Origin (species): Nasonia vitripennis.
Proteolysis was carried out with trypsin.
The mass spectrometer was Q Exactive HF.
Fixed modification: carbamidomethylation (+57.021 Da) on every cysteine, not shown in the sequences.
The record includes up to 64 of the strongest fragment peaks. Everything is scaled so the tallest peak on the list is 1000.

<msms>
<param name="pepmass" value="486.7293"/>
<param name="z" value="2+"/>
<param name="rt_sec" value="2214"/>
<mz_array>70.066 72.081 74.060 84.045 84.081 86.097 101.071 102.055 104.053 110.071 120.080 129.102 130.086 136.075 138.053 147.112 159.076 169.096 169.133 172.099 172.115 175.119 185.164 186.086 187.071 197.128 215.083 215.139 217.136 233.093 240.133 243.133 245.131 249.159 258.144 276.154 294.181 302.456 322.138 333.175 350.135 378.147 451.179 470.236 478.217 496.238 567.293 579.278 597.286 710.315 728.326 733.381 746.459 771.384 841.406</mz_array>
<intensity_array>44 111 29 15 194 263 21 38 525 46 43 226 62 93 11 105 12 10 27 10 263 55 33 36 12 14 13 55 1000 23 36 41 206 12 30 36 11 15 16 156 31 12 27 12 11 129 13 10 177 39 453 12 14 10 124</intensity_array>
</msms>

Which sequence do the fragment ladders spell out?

The uncharged mass of the precursor at m/z 486.7293 (2+) is 971.444 Da.

y ladder as read from the C-terminus, with water plus a proton (19.018) as the base:
y1 147.112: +128.094 = K
y2 276.154: +129.042 = E
y3 333.175: +57.021 = G
y4 496.238: +163.063 = Y
y5 597.286: +101.048 = T
y6 728.326: +131.040 = M
y7 841.406: +113.080 = L/I
Remainder from the last y ion to MH+: 131.05 = M

The peptide matched here is MLMTYGEK; its mass is calculated as 971.446 Da. Note that the steps do not separate L from I.

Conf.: confident
Identified fragments: a_2 at 217.14 | immonium M at 104.05 | y_6 at 728.33 | immonium L/I at 86.10 | y_1-H2O at 129.10 | b_2 at 245.13 | immonium K-NH3 at 84.08 | y_5 at 597.29 | y_3 at 333.18 | y_4 at 496.24 | y_7 at 841.41 | y_1 at 147.11 | immonium Y at 136.08 | y_1-NH3 at 130.09 | y_6-H2O at 710.32 | immonium E at 102.06 | y_2 at 276.15 | int. YGE at 350.14 | y_2-H2O at 258.14 | immonium T at 74.06 | int. TYGE at 451.18 | int. MT at 233.09 | int. TYG at 322.14 | immonium E-H2O at 84.05 | int. MT-H2O at 215.08 | int. GE at 187.07 | int. GE-CO at 159.08 | precursor-NH3^2 at 478.22 | y_5-H2O at 579.28